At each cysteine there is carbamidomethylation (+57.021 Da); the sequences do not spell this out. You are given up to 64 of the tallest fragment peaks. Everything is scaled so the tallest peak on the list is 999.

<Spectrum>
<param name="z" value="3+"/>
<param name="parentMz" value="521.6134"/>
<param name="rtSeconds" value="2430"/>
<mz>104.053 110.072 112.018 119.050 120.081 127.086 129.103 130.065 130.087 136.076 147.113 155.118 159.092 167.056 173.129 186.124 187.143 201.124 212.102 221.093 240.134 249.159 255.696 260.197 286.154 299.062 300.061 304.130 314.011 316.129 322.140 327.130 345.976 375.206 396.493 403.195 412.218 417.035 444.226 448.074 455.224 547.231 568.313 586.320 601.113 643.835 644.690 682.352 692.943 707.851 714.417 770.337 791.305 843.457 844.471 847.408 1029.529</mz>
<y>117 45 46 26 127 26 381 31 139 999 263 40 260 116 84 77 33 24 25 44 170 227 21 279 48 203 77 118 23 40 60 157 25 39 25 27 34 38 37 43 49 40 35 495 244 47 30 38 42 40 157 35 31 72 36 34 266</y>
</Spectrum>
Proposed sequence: IYGTVWEKPNDLK
Probability: 0.99
Alternative assignments: -
Mods: none
Chemical formula: C73H111N17O21
Mass error: +2.8 ppm
Intensity explained: 69%
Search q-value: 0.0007
From protein: Threonine--tRNA ligase (thrS, S5ZK57)
Identified fragments:
147.113	y1 +K
260.197	y2 +L
586.320	y5 +PND
714.417	y6 +K
843.457	y7 +E
1029.529	y8 +W
643.835	y11(2+) +GTV
129.103	y1-H2O
130.087	y1-NH3
568.313	y5-H2O
249.159	a2
173.129	TV-CO internal
201.124	TV internal
212.102	PN internal
221.093	YG internal
286.154	VW internal
304.130	YGT-H2O internal
316.129	WE internal
322.140	YGT internal
327.130	PND internal
444.226	WEK internal
455.224	KPND internal
136.076	immonium Y
159.092	immonium W

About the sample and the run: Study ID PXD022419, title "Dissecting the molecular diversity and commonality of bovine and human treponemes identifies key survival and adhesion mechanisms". Recorded for this sample: organism: Treponema pedis; material: cell pellet. Digestion protease: trypsin. MS/MS acquired on Q Exactive.